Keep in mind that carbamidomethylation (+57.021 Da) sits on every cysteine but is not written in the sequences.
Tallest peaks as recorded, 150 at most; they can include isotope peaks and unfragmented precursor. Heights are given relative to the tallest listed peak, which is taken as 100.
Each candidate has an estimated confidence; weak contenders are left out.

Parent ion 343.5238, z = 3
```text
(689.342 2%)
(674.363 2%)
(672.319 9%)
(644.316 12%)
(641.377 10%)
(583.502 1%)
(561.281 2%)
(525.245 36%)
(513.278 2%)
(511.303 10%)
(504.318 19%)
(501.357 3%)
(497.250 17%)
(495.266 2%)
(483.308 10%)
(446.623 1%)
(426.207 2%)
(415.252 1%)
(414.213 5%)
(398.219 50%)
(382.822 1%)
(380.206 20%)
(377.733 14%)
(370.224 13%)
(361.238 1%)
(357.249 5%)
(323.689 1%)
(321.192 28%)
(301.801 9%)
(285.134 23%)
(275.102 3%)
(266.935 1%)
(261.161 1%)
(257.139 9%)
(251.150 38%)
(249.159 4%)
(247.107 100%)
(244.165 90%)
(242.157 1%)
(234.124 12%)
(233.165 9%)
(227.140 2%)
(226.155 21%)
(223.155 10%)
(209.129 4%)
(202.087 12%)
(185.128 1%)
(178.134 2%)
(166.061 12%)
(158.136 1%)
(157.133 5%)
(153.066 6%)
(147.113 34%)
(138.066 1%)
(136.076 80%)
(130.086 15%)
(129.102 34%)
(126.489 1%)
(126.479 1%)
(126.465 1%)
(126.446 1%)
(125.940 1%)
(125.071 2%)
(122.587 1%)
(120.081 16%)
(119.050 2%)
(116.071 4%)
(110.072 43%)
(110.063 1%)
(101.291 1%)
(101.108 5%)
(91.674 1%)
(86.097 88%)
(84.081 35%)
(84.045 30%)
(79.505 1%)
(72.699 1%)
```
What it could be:
1. [-18.0106]-EYLHFIPK: favoured
Neutral mass: 1027.550 Da
Fragment ions: 247.11: a2 | 244.17: y2 | 86.10: imm L/I | 136.08: imm Y | 398.22: int. LHF | 110.07: imm H | 251.15: int. LH | 525.25: b4 | 84.08: imm K-NH3 | 129.10: y1-H2O | 147.11: y1 | 84.05: a1 | 321.19: y5++ | 285.13: int. HF | 226.16: y2-H2O | 504.32: y4 | 497.25: a4 | 120.08: imm F | 130.09: y1-NH3 | 377.73: y6++ | 644.32: a5 | 223.16: int. LH-CO | 511.30: int. LHFI | 641.38: y5 | 257.14: int. HF-CO | 672.32: b5 | 233.17: int. FI-CO | 414.21: int. YLH | 357.25: y3 | 101.11: imm K | 275.10: b2 | 561.28: int. YLHF | 227.14: y2-NH3 | 122.59: y2++ | 261.16: int. FI

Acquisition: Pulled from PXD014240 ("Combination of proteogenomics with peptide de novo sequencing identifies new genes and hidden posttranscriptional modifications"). Species sampled: Sordaria macrospora. Conditions of this sample: strain: R19027 (wild type); genotype: wild type; genome: PRJNA391581; material: mycelium; time: 7 days; medium: BMM liquid medium; method: trypsin digestion, pH 8. The protein sample was treated with trypsin for digestion.